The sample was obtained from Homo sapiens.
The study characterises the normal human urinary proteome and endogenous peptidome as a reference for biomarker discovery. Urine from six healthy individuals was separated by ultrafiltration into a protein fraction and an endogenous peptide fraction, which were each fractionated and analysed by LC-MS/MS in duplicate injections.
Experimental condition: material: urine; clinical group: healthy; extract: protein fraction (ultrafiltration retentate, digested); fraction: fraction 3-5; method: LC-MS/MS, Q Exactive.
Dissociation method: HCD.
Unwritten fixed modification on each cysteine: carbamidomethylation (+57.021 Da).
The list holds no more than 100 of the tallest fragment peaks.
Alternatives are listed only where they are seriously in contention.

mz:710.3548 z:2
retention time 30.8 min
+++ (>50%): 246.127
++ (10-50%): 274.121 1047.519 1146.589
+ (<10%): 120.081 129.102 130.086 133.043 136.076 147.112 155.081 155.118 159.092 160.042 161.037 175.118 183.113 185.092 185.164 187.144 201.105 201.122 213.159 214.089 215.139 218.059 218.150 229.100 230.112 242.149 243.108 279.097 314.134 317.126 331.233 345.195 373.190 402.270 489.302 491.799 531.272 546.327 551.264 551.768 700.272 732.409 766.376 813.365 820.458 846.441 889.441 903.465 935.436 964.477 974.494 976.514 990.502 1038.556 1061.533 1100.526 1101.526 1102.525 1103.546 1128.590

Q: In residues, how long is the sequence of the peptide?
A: A total of 14 residues.

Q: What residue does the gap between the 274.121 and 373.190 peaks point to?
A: A gap of 99.069 fits valine (V), residue mass 99.068.

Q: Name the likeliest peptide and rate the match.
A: CIVGSGNWGSAIAK (prob. 99%)

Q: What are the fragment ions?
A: 129.102 = y1-H2O; 130.086 = y1-NH3; 133.043 = a1; 147.112 = y1; 159.092 = imm W; 185.164 = IV-CO internal; 201.122 = y2-NH3; 213.159 = IV internal; 218.150 = y2; 246.127 = a2; 274.121 = b2; 331.233 = y3; 345.195 = a3; 373.190 = b3; 402.270 = y4; 489.302 = y5; 546.327 = y6; 732.409 = y7; 846.441 = y8; 903.465 = y9; 990.502 = y10; 1047.519 = y11; 1146.589 = y12